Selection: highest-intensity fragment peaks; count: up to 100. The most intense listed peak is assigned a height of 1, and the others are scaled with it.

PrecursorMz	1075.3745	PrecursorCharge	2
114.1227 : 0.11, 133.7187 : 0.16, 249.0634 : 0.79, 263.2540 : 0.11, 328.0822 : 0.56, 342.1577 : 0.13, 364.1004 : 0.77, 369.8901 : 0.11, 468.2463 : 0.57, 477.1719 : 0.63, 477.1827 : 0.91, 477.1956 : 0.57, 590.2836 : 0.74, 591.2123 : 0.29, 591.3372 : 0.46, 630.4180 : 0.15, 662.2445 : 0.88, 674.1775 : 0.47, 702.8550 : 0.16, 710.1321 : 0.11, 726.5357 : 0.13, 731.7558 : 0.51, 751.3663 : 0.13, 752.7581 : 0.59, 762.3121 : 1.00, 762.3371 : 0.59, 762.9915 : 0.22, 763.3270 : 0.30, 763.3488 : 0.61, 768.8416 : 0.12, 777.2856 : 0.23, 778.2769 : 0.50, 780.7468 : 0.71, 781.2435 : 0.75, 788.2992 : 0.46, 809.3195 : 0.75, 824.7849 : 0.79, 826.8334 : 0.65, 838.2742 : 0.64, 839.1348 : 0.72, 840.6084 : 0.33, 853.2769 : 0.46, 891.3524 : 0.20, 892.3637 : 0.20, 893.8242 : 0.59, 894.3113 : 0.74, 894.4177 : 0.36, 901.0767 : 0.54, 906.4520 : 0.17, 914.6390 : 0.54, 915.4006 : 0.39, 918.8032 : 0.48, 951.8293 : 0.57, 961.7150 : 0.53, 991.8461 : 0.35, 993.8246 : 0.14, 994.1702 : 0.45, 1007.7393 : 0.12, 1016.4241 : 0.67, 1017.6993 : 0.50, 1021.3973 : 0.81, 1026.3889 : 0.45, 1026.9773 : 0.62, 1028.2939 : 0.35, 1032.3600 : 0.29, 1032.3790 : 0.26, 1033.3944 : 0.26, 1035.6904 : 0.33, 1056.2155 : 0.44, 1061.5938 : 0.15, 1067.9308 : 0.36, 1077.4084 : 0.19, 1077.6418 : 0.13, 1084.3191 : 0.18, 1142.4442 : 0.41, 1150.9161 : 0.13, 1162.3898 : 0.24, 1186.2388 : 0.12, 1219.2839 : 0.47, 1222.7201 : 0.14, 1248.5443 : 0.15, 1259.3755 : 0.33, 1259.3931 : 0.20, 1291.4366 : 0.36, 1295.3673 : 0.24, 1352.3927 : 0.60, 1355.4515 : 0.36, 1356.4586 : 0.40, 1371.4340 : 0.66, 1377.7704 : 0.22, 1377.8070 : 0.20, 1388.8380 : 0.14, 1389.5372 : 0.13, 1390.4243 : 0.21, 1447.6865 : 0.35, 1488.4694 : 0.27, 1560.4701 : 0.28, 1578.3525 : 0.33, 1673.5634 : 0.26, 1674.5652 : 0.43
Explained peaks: 364.1004 -> y3 | 477.1719 -> b4 | 477.1827 -> y4 | 591.2123 -> b6 | 662.2445 -> b7 | 762.3121 -> y7 | 777.2856 -> b8 | 891.3524 -> y8 | 892.3637 -> y8 isotope | 1026.3889 -> prec-H3PO4 2+ | 1032.3600 -> b11-H3PO4 | 1259.3755 -> b12 | 1355.4515 -> y12-H2O | 1356.4586 -> y12-H2O isotope | 1488.4694 -> y13 | 1560.4701 -> b15 | 1673.5634 -> b16 | 1674.5652 -> b16 isotope
Best candidate: MESEGGADDS[+79.9663]AEEGDLLDDD (near certain)
Chemical formula: C79H121N20O46PS | Calculated mass: 2148.7202 Da | Bonds covered: 9 of 19 | Source protein: Heterogeneous nuclear ribonucleoproteins C1/C2 (HNRNPC, P07910) | Specificity: one end was not made by the enzyme

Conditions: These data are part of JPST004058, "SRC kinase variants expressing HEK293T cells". Species: Homo sapiens. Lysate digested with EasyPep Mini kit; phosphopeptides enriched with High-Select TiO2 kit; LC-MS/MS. Sample conditions: strain: HEK293T; material: cell lysate; extract: TiO2 phosphopeptide enrichment. For digestion, trypsin was used.